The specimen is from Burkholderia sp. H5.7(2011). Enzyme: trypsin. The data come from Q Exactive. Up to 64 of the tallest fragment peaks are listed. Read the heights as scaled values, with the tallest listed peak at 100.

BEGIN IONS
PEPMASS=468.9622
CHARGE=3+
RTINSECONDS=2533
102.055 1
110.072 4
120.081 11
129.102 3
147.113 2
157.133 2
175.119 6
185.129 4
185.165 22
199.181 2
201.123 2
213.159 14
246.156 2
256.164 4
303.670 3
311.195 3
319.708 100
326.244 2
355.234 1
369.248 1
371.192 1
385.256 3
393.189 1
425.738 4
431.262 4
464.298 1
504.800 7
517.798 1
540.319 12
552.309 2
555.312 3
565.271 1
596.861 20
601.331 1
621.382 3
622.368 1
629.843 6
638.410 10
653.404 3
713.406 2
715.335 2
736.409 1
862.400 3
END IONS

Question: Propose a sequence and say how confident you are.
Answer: VLLAALADPRPLR
P(correct): 0.99

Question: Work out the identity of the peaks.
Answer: 157.133 [int. LA-CO] | 175.119 [y1] | 185.129 [int. LA] | 185.165 [a2] | 213.159 [b2] | 256.164 [int. LAA] | 311.195 [y5-NH3(2+)] | 319.708 [y5(2+)] | 326.244 [b3] | 369.248 [int. LLAA] | 371.192 [int. ALAD] | 385.256 [y3] | 464.298 [int. PRPL] | 504.800 [y9(2+)] | 540.319 [y10(2+)] | 596.861 [y11(2+)] | 621.382 [y5-NH3] | 638.410 [y5] | 653.404 [y12(2+)] | 736.409 [y6-NH3]